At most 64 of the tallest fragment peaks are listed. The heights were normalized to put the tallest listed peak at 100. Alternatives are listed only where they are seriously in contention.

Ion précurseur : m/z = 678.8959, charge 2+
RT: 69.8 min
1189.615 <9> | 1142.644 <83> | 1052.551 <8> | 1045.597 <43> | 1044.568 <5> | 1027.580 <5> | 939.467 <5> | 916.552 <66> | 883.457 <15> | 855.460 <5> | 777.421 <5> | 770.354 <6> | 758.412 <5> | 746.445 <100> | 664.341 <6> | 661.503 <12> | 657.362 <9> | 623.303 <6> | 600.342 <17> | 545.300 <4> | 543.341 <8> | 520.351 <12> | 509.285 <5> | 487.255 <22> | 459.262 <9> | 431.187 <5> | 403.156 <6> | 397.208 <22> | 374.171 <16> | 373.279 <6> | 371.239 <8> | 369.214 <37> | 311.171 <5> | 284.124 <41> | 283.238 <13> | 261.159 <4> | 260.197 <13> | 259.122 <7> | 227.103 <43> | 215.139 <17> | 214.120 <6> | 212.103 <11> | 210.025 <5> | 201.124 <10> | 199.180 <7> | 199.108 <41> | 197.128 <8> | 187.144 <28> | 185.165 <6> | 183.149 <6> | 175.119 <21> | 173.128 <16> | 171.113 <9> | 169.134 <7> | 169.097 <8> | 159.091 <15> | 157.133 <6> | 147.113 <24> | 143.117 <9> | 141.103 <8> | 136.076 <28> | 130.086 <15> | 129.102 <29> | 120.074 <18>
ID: ITPEGLPEFLIK 99%
Modified residues: none
Elemental formula: C65H105N13O18
Theoretical neutral mass: 1355.7701 Da
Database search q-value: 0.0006
Source protein: UPF0182 protein MELA_01414 (MELA_01414, A0A564ZI75)
Precursor neutral mass: 1355.777 Da
Explained peaks: {"y1-H2O": 129.102, "y1-NH3": 130.086, "y1": 147.113, "a2": 187.144, "b2-H2O": 197.128, "b2": 215.139, "y2": 260.197, "internal PEG": 284.124, "y3": 373.279, "internal PEF": 374.171, "internal PEGL": 397.208, "internal LPEF": 487.255, "y4": 520.351, "internal PEFLI": 600.342, "internal PEGLPE": 623.303, "y6": 746.445, "y8": 916.552, "y9-H2O": 1027.580, "y9": 1045.597, "y10": 1142.644}

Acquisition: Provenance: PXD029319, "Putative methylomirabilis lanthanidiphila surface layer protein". Species of origin: Candidatus Methylomirabilis lanthanidiphila. The sample: material: enriched S-layer patches from bioreactor enrichment culture; medium: nitrite mineral medium with methane; extract: S-layer enrichment (SDS boiling, ultracentrifugation). Proteolytic enzyme: trypsin. Instrument of acquisition: Q Exactive.